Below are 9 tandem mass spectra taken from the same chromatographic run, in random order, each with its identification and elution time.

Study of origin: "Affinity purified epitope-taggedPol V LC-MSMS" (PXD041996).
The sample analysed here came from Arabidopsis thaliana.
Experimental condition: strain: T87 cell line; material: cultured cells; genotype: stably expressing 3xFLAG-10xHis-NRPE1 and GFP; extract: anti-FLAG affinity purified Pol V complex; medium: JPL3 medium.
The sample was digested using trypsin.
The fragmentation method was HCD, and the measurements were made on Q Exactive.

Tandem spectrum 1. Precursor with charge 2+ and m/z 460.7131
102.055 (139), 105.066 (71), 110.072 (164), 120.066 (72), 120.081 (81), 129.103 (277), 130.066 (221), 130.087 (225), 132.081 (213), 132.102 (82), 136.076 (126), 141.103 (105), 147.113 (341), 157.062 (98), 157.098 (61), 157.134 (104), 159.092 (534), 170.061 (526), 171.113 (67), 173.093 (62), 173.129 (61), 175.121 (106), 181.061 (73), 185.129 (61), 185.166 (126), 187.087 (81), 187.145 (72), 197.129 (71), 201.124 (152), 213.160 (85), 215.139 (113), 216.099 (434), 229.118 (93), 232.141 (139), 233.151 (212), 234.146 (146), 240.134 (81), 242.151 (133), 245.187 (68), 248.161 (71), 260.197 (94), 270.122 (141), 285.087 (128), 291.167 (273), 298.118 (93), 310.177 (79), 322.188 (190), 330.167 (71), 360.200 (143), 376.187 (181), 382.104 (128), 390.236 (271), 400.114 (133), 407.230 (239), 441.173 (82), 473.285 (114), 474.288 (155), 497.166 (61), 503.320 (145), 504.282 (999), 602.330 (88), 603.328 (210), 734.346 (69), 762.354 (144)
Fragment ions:
y1 +K: 147.11
y2 +Y: 310.18
y3 +P: 407.23
y4 +P: 504.28
y1-H2O: 129.10
y1-NH3: 130.09
Y immonium: 136.08
W immonium: 159.09
Peptide matches: {"WDDPPYK": "confident, 99%"}
RT: 14.9 min

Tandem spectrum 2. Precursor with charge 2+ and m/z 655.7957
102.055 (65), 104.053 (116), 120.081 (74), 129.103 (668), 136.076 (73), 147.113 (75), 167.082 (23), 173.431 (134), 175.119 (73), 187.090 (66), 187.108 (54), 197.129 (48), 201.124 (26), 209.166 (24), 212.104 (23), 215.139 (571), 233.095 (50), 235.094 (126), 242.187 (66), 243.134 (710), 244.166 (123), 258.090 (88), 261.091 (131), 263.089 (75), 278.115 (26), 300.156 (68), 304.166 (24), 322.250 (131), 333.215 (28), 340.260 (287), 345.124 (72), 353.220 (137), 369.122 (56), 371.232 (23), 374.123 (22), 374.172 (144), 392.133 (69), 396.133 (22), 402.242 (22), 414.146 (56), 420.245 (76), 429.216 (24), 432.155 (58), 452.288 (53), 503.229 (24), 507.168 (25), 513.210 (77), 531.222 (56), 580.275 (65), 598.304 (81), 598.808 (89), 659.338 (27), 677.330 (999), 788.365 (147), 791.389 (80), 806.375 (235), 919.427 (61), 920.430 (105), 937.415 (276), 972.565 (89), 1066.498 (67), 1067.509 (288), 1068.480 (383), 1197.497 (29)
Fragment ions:
y1 +K: 147.11
y3 +SV: 333.22
y4 +S: 420.25
y5 +C[+57.0215]: 580.28
y6 +P: 677.33
y7 +E: 806.38
y8 +M: 937.42
y10 +EM: 1197.50
b2 +LE: 243.13
b3 +M: 374.17
y1-H2O: 129.10
y7-H2O: 788.37
a2: 215.14
int(SV): 187.11
int(EM-CO): 233.10
int(MM-CO): 235.09
int(PC[+57.0215]): 258.09
int(EM): 261.09
int(MM): 263.09
int(PC[+57.0215]S): 345.12
int(EMM-H2O): 374.12
int(EMM): 392.13
int(PC[+57.0215]SS): 432.16
int(PC[+57.0215]SSV): 531.22
E immonium: 102.06
M immonium: 104.05
Peptide matches: {"LEMMEPC[+57.0215]SSVK": "confident, 99%"}
RT: 19.0 min

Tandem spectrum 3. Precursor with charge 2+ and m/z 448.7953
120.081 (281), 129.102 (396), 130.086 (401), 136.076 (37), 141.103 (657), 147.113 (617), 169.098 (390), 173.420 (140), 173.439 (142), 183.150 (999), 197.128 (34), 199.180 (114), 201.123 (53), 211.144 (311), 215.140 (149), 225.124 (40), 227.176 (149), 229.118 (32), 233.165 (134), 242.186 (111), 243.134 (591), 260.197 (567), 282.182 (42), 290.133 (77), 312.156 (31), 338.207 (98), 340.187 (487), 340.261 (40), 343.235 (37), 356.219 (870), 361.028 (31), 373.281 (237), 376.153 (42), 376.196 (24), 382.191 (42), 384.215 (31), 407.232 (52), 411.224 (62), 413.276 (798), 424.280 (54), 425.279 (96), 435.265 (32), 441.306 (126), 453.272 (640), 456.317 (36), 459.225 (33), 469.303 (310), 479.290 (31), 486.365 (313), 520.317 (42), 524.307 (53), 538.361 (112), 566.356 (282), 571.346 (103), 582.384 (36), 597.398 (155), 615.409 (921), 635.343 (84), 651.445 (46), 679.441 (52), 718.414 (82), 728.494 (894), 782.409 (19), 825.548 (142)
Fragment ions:
y1 +K: 147.11
y2 +L: 260.20
y3 +L: 373.28
y4 +L: 486.37
y5 +E: 615.41
y6 +I: 728.49
y7 +P: 825.55
y7^2: 413.28
b2 +AP: 169.10
b3 +I: 282.18
b4 +E: 411.22
b5 +L: 524.31
y1-H2O: 129.10
y1-NH3: 130.09
y2-H2O: 242.19
y5-H2O: 597.40
a2: 141.10
int(PI-CO): 183.15
int(LL-CO): 199.18
int(PI): 211.14
int(IE-CO): 215.14
int(IE-H2O): 225.12
int(LL): 227.18
int(IE): 243.13
int(IEL-H2O): 338.21
int(PIE): 340.19
int(LLL): 340.26
int(IEL): 356.22
int(PIEL): 453.27
int(IELL): 469.30
int(PIELL): 566.36
int(PIELLL): 679.44
Peptide matches: {"APIELLLK": "confident, 99%"}
RT: 29.0 min

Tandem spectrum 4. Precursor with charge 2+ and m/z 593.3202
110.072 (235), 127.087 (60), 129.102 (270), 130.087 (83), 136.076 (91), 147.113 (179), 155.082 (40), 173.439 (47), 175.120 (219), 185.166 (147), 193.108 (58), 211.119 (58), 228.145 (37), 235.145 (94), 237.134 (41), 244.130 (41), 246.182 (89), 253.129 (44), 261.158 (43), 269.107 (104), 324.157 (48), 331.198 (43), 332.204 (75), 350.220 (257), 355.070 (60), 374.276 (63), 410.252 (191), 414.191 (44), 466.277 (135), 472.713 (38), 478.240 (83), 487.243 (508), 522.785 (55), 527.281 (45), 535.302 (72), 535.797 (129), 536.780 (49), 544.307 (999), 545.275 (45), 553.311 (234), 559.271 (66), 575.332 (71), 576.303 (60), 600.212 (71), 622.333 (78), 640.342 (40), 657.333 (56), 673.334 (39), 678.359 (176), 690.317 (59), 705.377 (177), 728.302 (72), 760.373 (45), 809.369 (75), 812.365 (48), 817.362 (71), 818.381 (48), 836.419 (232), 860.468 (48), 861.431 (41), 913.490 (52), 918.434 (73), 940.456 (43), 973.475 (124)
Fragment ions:
y1 +K: 147.11
y2 +V: 246.18
y3 +K: 374.28
y6 +SED: 705.38
y7 +M: 836.42
y8 +H: 973.48
y8^2: 487.24
y9^2 +V: 536.78
b3 +LVH: 350.22
b7: 812.37
b8 +K: 940.46
y1-H2O: 129.10
y1-NH3: 130.09
y8-H2O^2: 478.24
b3-H2O: 332.20
a2: 185.17
H immonium: 110.07
Peptide matches: {"LVHMSEDKVK": "confident, 99%"}
RT: 8.7 min

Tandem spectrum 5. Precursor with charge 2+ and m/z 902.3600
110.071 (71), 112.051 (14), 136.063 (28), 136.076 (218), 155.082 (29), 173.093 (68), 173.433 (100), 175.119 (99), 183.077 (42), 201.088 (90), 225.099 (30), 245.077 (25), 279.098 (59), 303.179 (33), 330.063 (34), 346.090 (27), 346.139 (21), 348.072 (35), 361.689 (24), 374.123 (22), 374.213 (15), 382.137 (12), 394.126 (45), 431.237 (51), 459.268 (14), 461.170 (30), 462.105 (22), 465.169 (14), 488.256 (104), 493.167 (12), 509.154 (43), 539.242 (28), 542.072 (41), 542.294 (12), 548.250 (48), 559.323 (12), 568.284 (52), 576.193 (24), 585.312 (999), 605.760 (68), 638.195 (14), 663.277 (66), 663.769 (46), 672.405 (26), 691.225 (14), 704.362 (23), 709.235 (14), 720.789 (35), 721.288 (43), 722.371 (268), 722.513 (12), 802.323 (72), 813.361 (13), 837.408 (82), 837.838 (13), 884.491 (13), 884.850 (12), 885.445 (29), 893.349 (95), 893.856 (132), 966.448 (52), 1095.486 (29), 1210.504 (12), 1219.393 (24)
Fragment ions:
y1 +R: 175.12
y2 +Q: 303.18
y3 +A: 374.21
y4 +G: 431.24
y5 +G: 488.26
y6 +P: 585.31
y7 +H: 722.37
y8 +D: 837.41
y9 +E: 966.45
y10 +E: 1095.49
y10^2: 548.25
y11 +D: 1210.50
y11^2: 605.76
y12^2 +D: 663.28
y13^2 +D: 720.79
y14^2 +Y: 802.32
y15^2 +A: 837.84
b2 +EA: 201.09
b6: 709.24
b10: 1219.39
y6-NH3: 568.28
y10-H2O^2: 539.24
b2-H2O: 183.08
b3-H2O: 346.14
b4-H2O: 461.17
b5-H2O: 576.19
b6-H2O: 691.23
a2: 173.09
precursor-H2O^2: 893.35
precursor-NH3^2: 893.86
int(PG): 155.08
int(DE): 245.08
int(YD): 279.10
int(DDD): 346.09
int(DEE): 374.12
int(EDH): 382.14
int(YDD): 394.13
int(YDDD): 509.15
H immonium: 110.07
Y immonium: 136.08
y13^2 iso1: 721.29
Peptide matches: {"EAYDDDEEDHPGGAQR": "confident, 99%"}
RT: 8.6 min

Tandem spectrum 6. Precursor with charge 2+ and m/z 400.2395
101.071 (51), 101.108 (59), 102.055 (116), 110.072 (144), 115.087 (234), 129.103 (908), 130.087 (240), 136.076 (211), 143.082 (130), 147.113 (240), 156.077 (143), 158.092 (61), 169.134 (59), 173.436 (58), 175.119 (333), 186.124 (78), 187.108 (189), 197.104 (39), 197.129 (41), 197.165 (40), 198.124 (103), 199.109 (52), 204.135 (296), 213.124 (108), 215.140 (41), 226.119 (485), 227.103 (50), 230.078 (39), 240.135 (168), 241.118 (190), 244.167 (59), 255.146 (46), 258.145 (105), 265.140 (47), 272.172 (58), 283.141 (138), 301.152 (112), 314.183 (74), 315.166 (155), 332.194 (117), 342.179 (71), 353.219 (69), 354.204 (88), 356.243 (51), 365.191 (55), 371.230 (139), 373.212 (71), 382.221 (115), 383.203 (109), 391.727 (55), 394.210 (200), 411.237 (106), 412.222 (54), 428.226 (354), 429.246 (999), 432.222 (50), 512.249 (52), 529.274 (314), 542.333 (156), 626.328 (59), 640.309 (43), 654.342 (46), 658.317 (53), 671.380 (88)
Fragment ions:
y1 +K: 147.11
y2 +G: 204.14
y3 +Q: 332.19
y4 +P: 429.25
y5 +I: 542.33
y6 +E: 671.38
b2 +KE: 258.15
b3 +I: 371.23
y1-H2O: 129.10
y1-NH3: 130.09
y2-H2O: 186.12
y2-NH3: 187.11
y3-H2O: 314.18
y3-NH3: 315.17
y4-H2O: 411.24
y4-NH3: 412.22
y6-NH3: 654.34
b2-H2O: 240.14
b2-NH3: 241.12
b3-H2O: 353.22
b3-NH3: 354.20
a1: 101.11
precursor-NH3^2: 391.73
int(PQG): 283.14
Q immonium: 101.07
E immonium: 102.06
Peptide matches: {"KEIPQGK": "confident, 99%"}
RT: 4.8 min

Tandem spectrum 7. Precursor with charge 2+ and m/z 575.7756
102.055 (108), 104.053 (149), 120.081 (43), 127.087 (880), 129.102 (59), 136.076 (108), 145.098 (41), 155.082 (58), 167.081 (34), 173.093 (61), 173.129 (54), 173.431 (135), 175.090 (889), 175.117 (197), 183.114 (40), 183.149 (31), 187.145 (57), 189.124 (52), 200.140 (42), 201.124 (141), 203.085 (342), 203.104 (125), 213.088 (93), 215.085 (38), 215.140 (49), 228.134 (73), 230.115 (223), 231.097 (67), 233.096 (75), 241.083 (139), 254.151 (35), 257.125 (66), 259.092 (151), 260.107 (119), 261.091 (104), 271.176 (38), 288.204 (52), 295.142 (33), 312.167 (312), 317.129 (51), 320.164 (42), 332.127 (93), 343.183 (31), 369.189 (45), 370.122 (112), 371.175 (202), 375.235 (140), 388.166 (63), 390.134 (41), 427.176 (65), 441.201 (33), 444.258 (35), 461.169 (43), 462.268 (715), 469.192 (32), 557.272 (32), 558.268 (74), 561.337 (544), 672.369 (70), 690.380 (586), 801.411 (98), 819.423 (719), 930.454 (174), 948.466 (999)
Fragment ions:
y1 +R: 175.12
y2 +L: 288.20
y3 +S: 375.24
y4 +S: 462.27
y5 +V: 561.34
y6 +E: 690.38
y7 +E: 819.42
y8 +E: 948.47
b2 +AM: 203.09
b3 +E: 332.13
b4 +E: 461.17
y2-NH3: 271.18
y4-H2O: 444.26
y6-H2O: 672.37
y7-H2O: 801.41
y8-H2O: 930.45
a2: 175.09
int(SL-CO): 173.13
int(SL-H2O): 183.11
int(SL): 201.12
int(EE-CO): 231.10
int(ME-CO): 233.10
int(EE-H2O): 241.08
int(EE): 259.09
int(ME): 261.09
int(MEE): 390.13
E immonium: 102.06
M immonium: 104.05
Peptide matches: {"AMEEEVSSLR": "confident, 99%"}
RT: 16.3 min

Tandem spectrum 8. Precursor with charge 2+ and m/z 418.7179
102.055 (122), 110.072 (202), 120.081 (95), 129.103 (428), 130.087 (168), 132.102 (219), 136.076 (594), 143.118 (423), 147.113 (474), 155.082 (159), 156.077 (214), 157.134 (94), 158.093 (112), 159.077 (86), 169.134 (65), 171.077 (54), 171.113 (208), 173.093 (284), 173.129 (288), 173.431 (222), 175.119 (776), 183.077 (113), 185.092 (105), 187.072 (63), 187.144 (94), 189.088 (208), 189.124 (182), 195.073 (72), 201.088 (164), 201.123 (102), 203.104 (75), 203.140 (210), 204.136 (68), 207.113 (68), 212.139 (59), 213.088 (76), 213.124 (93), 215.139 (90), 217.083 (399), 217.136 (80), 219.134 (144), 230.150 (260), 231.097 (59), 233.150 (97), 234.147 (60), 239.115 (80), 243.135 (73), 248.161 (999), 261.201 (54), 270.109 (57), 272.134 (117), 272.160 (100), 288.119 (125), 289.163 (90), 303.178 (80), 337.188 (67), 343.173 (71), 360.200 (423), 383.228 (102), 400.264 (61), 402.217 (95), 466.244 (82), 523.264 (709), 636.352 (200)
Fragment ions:
y1 +R: 175.12
y2 +N: 289.16
y3 +A: 360.20
y4 +Y: 523.26
y5 +I: 636.35
b2 +EA: 201.09
y1-NH3: 158.09
y2-NH3: 272.13
y3-NH3: 343.17
b2-H2O: 183.08
a1: 102.06
a2: 173.09
Y immonium: 136.08
Peptide matches: {"EAIYANR": "confident, 98%"}
RT: 9.0 min

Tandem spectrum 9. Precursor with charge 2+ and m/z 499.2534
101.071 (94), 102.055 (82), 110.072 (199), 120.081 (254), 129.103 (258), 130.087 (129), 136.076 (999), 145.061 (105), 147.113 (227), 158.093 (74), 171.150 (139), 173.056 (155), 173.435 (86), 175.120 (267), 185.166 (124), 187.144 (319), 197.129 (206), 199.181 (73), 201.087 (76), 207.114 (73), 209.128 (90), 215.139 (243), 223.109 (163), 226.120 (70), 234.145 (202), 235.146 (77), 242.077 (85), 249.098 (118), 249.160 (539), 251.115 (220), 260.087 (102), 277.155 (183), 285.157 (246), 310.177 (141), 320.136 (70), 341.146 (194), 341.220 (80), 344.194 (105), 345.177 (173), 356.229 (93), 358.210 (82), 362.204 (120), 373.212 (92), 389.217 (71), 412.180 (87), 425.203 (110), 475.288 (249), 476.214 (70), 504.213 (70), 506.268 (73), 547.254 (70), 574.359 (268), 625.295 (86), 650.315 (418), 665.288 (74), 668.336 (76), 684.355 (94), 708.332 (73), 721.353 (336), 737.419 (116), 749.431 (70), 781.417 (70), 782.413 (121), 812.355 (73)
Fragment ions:
y1 +K: 147.11
y2 +Y: 310.18
y3 +D: 425.20
y5 +PQ: 650.32
y6 +A: 721.35
b2 +LY: 277.16
y1-H2O: 129.10
y1-NH3: 130.09
a2: 249.16
int(PQD): 341.15
int(APQD): 412.18
int(PQDY): 504.21
Q immonium: 101.07
Y immonium: 136.08
Peptide matches: {"LYAPQDYK": "confident, 99%"}
RT: 13.4 min